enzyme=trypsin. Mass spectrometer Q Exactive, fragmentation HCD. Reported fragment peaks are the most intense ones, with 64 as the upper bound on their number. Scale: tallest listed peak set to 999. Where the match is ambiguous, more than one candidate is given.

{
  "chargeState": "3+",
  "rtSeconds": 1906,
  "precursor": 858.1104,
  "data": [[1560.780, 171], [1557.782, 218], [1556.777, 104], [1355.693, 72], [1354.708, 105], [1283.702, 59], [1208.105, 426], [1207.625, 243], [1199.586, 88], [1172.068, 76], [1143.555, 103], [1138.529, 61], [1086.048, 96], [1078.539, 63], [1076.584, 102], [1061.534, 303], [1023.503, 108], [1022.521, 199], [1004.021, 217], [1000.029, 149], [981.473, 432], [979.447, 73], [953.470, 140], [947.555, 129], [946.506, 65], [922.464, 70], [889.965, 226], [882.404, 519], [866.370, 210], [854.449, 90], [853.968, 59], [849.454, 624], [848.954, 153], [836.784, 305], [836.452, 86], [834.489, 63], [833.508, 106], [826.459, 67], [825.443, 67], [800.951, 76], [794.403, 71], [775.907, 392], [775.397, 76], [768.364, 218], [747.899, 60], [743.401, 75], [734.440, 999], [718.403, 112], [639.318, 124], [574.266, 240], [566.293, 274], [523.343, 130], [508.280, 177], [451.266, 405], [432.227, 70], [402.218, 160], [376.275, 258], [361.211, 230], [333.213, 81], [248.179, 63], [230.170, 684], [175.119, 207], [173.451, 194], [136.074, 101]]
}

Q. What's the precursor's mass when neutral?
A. 2571.309 Da [(m/z − 1.00728) × 3].

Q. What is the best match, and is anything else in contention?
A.
1. (tmt)-GDGDYELVK(tmt)DVEIDDYLR | 99%

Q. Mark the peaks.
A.
136.074  imm Y
175.119  y1
230.170  whole tag
402.218  b2
451.266  y3
566.293  y4
574.266  b4
718.403  b9++
747.899  y10++
775.907  b10++
794.403  y6
825.443  b11++
853.968  y12++
866.370  b6
889.965  b12++
946.506  b13++
979.447  b7
1000.029  y14++
1004.021  b14++
1022.521  y8
1061.534  b15++
1086.048  y16++
1143.555  y17++
Looks chimeric with: (tmt)-MFMENVPNFK(tmt) [z=2] - y1 376.275, b2 508.280, y2 523.343, b3 639.318, y4 734.440, b4 768.364, y5 833.508, b5 882.404, y6 947.555, b6 981.473, y8 1207.625, y9 1354.708